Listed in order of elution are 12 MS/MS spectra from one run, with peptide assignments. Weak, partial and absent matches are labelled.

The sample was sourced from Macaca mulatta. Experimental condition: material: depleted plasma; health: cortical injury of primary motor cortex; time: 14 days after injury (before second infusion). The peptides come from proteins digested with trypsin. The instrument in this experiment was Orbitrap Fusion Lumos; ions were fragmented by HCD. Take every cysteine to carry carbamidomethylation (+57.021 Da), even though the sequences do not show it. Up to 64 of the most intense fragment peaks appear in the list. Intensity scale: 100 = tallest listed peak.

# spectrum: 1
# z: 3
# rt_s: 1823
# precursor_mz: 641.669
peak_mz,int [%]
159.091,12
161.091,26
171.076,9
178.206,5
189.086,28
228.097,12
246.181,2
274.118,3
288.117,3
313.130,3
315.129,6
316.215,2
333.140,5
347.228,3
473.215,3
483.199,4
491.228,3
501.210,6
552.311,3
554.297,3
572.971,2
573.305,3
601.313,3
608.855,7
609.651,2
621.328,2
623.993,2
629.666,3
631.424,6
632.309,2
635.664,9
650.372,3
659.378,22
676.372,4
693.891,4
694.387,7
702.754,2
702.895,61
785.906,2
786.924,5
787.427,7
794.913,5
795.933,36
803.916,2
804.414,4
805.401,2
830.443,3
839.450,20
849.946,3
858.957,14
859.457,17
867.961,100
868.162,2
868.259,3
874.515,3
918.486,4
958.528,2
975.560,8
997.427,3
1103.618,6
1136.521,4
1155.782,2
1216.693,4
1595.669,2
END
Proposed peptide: STGSWSTLQTQDRKTVK
Probability correct: 99%
Not ruled out: n/a
Bond coverage: 13 of 16
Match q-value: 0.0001
Matched peaks:
  159.091 immonium W
  161.091 a2
  171.076 b2-H2O
  189.086 b2
  228.097 b3-H2O
  246.181 y2
  274.118 internal SW
  315.129 b4-H2O
  316.215 y5 2+
  333.140 b4
  347.228 y3
  501.210 b5-H2O
  552.311 y9 2+
  608.855 y10 2+
  631.424 y5
  635.664 p-H2O 3+
  650.372 y11-H2O 2+
  659.378 y11 2+
  693.891 y12-H2O 2+
  694.387 y12-NH3 2+
  702.895 y12 2+
  786.924 y13-H2O 2+
  787.427 y13-NH3 2+
  795.933 y13 2+
  830.443 y14-H2O 2+
  839.450 y14 2+
  858.957 y15-H2O 2+
  859.457 y15-NH3 2+
  867.961 y15 2+
  874.515 y7
  918.486 y16 2+
  958.528 y8-NH3
  975.560 y8
  1103.618 y9
  1216.693 y10

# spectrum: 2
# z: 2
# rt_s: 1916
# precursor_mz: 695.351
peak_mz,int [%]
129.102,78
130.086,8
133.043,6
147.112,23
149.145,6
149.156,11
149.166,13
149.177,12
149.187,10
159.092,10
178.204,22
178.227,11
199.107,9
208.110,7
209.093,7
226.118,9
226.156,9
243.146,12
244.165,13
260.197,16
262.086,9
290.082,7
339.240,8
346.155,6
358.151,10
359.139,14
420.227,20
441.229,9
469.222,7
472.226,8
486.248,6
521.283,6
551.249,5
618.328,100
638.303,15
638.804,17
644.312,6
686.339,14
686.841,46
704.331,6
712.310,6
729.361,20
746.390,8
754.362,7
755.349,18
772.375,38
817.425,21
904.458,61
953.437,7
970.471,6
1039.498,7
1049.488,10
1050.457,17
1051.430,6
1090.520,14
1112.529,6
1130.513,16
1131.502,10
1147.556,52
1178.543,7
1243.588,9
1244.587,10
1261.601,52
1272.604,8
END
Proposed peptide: KNGWSAQPTCIK
Probability correct: 99%
Not ruled out: n/a
Bond coverage: 9 of 11
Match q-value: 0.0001
Matched peaks:
  129.102 y1-H2O
  130.086 y1-NH3
  133.043 immonium C(cam)
  147.112 y1
  159.092 immonium W
  199.107 internal PT
  226.118 b2-NH3
  243.146 b2
  260.197 y2
  262.086 internal TC
  358.151 internal NGW
  359.139 internal PTC
  420.227 y3
  469.222 b4-NH3
  472.226 internal PTCI
  486.248 b4
  618.328 y5
  644.312 b6
  686.339 p-H2O 2+
  686.841 p-NH3 2+
  729.361 y6-NH3
  746.390 y6
  754.362 b7-H2O
  755.349 b7-NH3
  772.375 b7
  817.425 y7
  904.458 y8
  970.471 b9
  1130.513 b10
  1147.556 y10
  1243.588 b11
  1244.587 y11-NH3
  1261.601 y11

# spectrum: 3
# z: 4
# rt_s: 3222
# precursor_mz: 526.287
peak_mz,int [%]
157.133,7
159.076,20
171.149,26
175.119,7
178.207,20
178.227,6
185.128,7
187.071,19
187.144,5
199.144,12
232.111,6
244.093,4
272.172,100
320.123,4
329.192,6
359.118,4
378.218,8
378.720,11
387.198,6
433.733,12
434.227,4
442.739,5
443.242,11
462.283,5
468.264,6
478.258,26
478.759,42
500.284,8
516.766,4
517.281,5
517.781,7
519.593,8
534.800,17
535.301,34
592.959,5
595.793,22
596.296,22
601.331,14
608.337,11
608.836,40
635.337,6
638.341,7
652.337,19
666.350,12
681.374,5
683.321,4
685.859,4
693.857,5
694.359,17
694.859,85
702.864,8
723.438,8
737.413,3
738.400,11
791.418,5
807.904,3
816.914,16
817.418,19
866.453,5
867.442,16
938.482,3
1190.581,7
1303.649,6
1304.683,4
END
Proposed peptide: VVPEGVKRESYSGITLDPR
Probability correct: 90%
Not ruled out: n/a
Bond coverage: 8 of 18
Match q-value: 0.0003
Matched peaks:
  171.149 a2
  175.119 y1
  199.144 b2
  272.172 y2
  387.198 y3
  500.284 y4
  601.331 y5
  635.337 y17 3+
  666.350 b12 2+
  685.859 b13-H2O 2+
  694.859 b13 2+

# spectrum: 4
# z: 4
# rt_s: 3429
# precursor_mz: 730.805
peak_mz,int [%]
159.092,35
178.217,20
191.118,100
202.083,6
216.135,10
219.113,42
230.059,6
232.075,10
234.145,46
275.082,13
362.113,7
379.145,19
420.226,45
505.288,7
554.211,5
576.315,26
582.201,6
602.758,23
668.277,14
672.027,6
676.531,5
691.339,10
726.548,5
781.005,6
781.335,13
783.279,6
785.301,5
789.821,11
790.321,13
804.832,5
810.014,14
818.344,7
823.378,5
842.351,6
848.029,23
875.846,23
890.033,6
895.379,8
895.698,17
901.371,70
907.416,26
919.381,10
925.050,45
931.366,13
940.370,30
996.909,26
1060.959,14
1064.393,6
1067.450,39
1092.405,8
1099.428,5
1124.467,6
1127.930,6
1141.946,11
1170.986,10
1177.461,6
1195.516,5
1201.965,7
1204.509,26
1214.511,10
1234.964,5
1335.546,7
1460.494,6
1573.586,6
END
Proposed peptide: FACNSGYKIEGDNEMHCSEDGVWSK
Probability correct: 99%
Not ruled out: n/a
Bond coverage: 18 of 24
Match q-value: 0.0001
Matched peaks:
  159.092 immonium W
  191.118 a2
  202.083 internal NS
  216.135 y2-H2O
  219.113 b2
  232.075 internal AC
  234.145 y2
  275.082 internal CN
  362.113 internal CNS
  379.145 b3
  420.226 y3
  576.315 y5
  602.758 y10 2+
  668.277 y11 2+
  691.339 y6
  726.548 p-NH3 4+
  781.005 y20 3+
  781.335 y20 3+ isotope
  783.279 b7-NH3
  789.821 y13 2+
  790.321 y13 2+ isotope
  810.014 y21 3+
  848.029 y22 3+
  875.846 y15 2+
  901.371 y23 3+
  907.416 y8
  925.050 y24 3+
  931.366 y16-H2O 2+
  940.370 y16 2+
  996.909 y17 2+
  1060.959 y18 2+
  1067.450 y9
  1204.509 y10
  1214.511 y21 2+
  1335.546 y11

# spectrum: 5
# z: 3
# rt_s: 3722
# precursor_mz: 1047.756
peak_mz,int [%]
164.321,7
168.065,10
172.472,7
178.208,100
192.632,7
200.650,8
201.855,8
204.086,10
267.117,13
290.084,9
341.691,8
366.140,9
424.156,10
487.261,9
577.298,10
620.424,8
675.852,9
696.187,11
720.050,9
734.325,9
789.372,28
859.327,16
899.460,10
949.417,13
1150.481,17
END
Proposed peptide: MYELSNVQEDSQPM[Oxidation]CYSNCPDGQSSAK
Probability correct: 60%
Not ruled out: another sequence or form [40%]
Matched peaks:
  267.117 a2
  424.156 b3
  577.298 y6
  789.372 y8
  859.327 y15 2+
  949.417 y9
  1150.481 y11

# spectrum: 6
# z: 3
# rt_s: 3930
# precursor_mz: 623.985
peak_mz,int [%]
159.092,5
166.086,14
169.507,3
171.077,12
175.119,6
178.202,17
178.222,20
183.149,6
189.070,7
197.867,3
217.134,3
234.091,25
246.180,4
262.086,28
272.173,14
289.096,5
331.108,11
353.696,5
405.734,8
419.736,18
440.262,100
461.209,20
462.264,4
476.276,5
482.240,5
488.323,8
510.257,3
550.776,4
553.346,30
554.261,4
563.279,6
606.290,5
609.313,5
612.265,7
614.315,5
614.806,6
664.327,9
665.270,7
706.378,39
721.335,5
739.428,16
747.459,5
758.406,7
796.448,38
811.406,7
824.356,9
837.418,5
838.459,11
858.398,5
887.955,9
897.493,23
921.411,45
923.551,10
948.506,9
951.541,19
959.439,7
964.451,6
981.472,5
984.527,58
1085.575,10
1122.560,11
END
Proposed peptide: KLFVTNGEQM[Oxidation]PFSEVK
Probability correct: 90%
Not ruled out: n/a
Bond coverage: 6 of 15
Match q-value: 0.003
Matched peaks:
  246.180 y2
  353.696 y6 2+
  462.264 y4
  482.240 y8-H2O 2+
  488.323 b4
  609.313 y5
  706.378 y6
  964.451 y8-NH3
  981.472 y8

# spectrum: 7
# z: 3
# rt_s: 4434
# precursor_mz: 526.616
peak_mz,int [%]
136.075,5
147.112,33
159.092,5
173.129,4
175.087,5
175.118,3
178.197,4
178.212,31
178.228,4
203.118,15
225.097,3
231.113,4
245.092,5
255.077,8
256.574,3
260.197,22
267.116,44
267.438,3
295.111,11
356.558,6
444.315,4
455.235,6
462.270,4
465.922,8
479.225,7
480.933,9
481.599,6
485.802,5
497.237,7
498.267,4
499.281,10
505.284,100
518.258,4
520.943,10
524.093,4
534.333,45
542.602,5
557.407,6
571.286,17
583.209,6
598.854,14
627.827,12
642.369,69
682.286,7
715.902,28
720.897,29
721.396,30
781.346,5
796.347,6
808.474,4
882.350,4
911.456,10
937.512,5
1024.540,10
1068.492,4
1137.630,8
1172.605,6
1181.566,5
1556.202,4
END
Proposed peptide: M[Oxidation]FSEPARADIALLK
Probability correct: 99%
Not ruled out: n/a
Bond coverage: 9 of 13
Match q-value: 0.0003
Matched peaks:
  147.112 y1
  231.113 b2-CH4SO
  260.197 y2
  267.116 a2
  295.111 b2
  444.315 y4
  485.802 y9 2+
  505.284 p-CH4SO 3+
  520.943 p-NH3 3+
  534.333 y10 2+
  557.407 y5
  598.854 y11 2+
  642.369 y12 2+
  715.902 y13 2+

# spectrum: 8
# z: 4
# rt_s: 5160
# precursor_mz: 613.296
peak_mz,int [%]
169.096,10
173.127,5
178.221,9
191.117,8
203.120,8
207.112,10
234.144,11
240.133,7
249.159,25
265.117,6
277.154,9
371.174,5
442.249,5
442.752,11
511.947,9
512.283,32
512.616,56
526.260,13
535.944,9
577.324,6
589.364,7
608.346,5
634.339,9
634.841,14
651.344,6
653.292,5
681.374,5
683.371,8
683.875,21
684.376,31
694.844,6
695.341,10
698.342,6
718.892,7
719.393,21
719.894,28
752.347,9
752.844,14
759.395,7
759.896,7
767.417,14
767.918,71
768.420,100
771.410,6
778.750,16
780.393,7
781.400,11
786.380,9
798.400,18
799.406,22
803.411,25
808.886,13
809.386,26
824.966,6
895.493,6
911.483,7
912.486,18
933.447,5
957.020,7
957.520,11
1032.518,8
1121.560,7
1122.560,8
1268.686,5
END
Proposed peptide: AYISMHSYSQHIVFPYSYTR
Probability correct: 90%
Not ruled out: n/a
Bond coverage: 5 of 19
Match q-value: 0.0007
Matched peaks:
  207.112 a2
  526.260 y4
  653.292 b11 2+
  786.380 y6
  933.447 y7
  1032.518 y8

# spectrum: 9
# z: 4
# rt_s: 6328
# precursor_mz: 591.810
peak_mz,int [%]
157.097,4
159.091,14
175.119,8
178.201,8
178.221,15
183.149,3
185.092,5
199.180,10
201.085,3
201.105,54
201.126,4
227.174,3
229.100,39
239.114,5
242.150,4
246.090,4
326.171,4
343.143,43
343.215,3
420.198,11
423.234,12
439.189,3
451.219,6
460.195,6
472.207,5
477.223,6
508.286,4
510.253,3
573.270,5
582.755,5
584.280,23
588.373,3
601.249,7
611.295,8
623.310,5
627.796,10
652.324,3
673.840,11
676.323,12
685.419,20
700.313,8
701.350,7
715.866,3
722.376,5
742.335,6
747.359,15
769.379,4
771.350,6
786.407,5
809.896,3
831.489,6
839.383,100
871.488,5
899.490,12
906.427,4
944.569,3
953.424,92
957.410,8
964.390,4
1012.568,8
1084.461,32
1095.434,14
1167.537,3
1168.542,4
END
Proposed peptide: LLQDKFPGIPSPLDAAVECHR as its M+1 isotope
Probability correct: 90%
Not ruled out: n/a
Bond coverage: 12 of 20
Matched peaks:
  175.119 y1
  199.180 a2
  201.085 y4 3+
  227.174 b2
  451.219 y12 3+
  472.207 y3
  584.280 y10 2+
  601.249 y4
  627.796 y11 2+
  676.323 y12 2+
  700.313 y5
  771.350 y6
  809.896 y15 2+
  899.490 b8
  957.410 y8
  1012.568 b9
  1167.537 y10
  1168.542 y10 isotope

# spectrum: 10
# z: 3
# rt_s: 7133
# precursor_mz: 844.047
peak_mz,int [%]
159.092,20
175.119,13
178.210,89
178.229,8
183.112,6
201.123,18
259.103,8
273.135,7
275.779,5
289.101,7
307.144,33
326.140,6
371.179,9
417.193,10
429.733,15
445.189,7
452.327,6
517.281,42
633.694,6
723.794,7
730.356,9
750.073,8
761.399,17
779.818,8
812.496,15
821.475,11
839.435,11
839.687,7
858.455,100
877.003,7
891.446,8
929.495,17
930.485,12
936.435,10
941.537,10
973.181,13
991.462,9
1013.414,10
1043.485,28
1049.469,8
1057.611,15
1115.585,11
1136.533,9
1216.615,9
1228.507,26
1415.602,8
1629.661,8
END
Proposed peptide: GSNWSQCLEDHTWAPPFPICK
Probability correct: 90%
Not ruled out: n/a
Bond coverage: 9 of 20
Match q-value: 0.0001
Matched peaks:
  159.092 immonium W
  259.103 b3
  307.144 y2
  371.179 internal PIC
  417.193 a4
  429.733 y7 2+
  445.189 b4
  517.281 y4
  761.399 y6
  858.455 y7
  929.495 y8
  991.462 y16-NH3 2+
  1043.485 y17 2+
  1115.585 y9
  1136.533 y18 2+
  1216.615 y10

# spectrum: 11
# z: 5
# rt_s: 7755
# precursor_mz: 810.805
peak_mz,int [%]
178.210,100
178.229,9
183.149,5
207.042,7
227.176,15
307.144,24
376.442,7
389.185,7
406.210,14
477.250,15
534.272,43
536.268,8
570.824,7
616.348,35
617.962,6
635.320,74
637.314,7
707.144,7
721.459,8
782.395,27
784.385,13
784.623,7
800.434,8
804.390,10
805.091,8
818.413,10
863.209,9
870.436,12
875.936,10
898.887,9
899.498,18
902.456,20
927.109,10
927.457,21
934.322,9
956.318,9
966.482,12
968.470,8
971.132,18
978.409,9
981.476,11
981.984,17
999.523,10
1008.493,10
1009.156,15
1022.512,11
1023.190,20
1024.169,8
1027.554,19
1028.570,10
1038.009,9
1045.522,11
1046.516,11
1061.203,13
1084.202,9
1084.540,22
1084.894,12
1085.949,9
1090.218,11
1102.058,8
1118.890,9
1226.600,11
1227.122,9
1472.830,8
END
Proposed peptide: KYNPIPSVQLMGNGFHFLAGEPRGEVLDNSFTGGICK
Probability correct: 90%
Not ruled out: n/a
Bond coverage: 15 of 36
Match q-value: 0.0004
Matched peaks:
  307.144 y2
  389.185 b3-NH3
  406.210 b3
  477.250 y4
  534.272 y5
  570.824 b10 2+
  616.348 b5
  635.320 y6
  782.395 y7
  800.434 b7
  899.498 b8
  927.109 y26 3+
  968.470 y18 2+
  1008.493 y28 3+
  1023.190 b28 3+
  1027.554 b9
  1061.203 b29 3+
  1084.202 y30 3+
  1084.540 y30 3+ isotope
  1090.218 b30 3+

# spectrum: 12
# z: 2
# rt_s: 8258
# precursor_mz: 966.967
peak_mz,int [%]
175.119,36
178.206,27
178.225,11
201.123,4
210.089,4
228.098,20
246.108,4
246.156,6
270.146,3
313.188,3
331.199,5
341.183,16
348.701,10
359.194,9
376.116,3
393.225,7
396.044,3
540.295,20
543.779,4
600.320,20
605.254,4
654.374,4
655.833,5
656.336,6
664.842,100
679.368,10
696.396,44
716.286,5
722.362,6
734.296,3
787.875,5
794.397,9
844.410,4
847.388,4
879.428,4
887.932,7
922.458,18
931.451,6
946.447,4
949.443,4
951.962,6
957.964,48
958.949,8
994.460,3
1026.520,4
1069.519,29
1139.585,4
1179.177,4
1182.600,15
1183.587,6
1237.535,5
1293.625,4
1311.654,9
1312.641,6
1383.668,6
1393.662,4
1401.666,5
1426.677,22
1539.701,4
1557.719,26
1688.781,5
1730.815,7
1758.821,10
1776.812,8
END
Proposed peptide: ASSIMDELFQDRFFAR
Probability correct: 99%
Not ruled out: n/a
Bond coverage: 14 of 15
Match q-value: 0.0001
Matched peaks:
  175.119 y1
  201.123 internal SI
  228.098 b3-H2O
  246.108 b3
  246.156 y2
  331.199 a4
  341.183 b4-H2O
  359.194 b4
  376.116 internal MDE
  393.225 y3
  540.295 y4
  543.779 y8 2+
  600.320 y9 2+
  605.254 b6
  655.833 y10-H2O 2+
  656.336 y10-NH3 2+
  664.842 y10 2+
  679.368 y5-NH3
  696.396 y5
  716.286 b7-H2O
  722.362 y11 2+
  734.296 b7
  787.875 y12 2+
  794.397 y6-NH3
  844.410 y13 2+
  847.388 b8
  879.428 y14-NH3 2+
  887.932 y14 2+
  922.458 y7-NH3
  931.451 y15 2+
  957.964 p-H2O 2+
  994.460 b9
  1069.519 y8-NH3
  1182.600 y9-NH3
  1237.535 b11
  1311.654 y10-NH3
  1393.662 b12
  1426.677 y11-NH3
  1557.719 y12-NH3
  1730.815 a15
  1758.821 b15